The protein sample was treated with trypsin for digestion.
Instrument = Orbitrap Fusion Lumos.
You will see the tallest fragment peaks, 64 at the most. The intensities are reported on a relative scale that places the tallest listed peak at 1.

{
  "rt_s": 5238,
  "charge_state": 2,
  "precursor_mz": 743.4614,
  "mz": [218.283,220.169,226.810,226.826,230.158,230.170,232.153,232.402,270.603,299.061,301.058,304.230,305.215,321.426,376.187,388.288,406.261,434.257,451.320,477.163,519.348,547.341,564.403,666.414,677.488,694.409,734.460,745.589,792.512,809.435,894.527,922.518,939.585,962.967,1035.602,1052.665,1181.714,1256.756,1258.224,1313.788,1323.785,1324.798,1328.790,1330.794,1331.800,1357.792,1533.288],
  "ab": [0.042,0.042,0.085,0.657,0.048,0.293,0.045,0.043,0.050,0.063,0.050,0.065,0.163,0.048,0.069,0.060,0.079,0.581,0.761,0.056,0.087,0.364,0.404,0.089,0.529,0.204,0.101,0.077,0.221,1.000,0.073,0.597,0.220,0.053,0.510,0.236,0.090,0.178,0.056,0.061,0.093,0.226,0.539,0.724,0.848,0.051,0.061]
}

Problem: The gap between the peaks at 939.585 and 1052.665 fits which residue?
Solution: That is a gap of 113.080, so it matches leucine or isoleucine (L/I) (residue mass 113.084).

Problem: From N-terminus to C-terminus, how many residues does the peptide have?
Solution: 7 residues in total.

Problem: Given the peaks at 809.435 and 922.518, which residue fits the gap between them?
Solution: Subtraction gives 113.083, which matches the residue mass of leucine or isoleucine (L/I) (113.084).

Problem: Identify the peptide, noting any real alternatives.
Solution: [TMTpro]-ELFDLIK[TMTpro]
Confidence in the match: near certain, 99%

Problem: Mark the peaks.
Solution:
- y1, 451.320
- y2, 564.403
- y3, 677.488
- y4, 792.512
- y5, 939.585
- y6, 1052.665
- b1, 434.257
- b2, 547.341
- b3, 694.409
- b4, 809.435
- b5, 922.518
- b6, 1035.602
- a1, 406.261
- a2, 519.348
- a3, 666.414
- a5, 894.527
- precursor-18(2+), 734.460
- LFD internal, 376.187
- whole tag, 305.215